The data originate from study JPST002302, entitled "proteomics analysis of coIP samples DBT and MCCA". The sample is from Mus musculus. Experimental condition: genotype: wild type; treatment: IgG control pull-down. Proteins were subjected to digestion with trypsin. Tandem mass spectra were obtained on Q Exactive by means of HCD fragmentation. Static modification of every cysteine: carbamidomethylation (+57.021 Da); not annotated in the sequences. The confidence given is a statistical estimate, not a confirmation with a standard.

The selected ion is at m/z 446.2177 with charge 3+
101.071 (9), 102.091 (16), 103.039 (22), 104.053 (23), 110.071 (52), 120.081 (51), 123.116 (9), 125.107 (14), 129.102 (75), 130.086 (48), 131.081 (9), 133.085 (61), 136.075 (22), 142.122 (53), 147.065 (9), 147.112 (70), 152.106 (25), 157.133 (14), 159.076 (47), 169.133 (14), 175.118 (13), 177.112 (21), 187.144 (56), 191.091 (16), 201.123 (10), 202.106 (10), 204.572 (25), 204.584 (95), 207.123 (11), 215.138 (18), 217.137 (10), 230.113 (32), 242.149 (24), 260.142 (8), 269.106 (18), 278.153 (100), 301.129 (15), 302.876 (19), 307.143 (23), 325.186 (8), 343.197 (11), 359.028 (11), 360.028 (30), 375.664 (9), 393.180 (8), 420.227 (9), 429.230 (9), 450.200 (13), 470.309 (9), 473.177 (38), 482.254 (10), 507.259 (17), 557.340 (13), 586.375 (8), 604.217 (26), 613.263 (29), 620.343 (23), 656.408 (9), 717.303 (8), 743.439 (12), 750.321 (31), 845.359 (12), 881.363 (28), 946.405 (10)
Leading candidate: LTGAIMHYGN[Deamidated]MK [very strong, 99%]
Modifications: deamidation on N10; Calculated monoisotopic mass: 1335.6315 Da; Matched intensity: 45%; Source protein: Myosin-6 (Myh6, Q02566); Residues: 353-364; Protein's organism: Mus musculus; Order not shown by the fragments: L1-T2, G3-A4
Peak annotations:
104.05,immonium M
110.07,immonium H
129.10,y1-H2O
130.09,y1-NH3
136.08,immonium Y
147.11,y1
187.14,a2
215.14,b2
230.11,internal TGA
242.15,internal GAI
260.14,y2-H2O
278.15,y2
325.19,b4-H2O
343.20,b4
375.66,y6^2
393.18,y3
450.20,y4
473.18,internal HYGN[Deamidated]
613.26,y5
750.32,y6
881.36,y7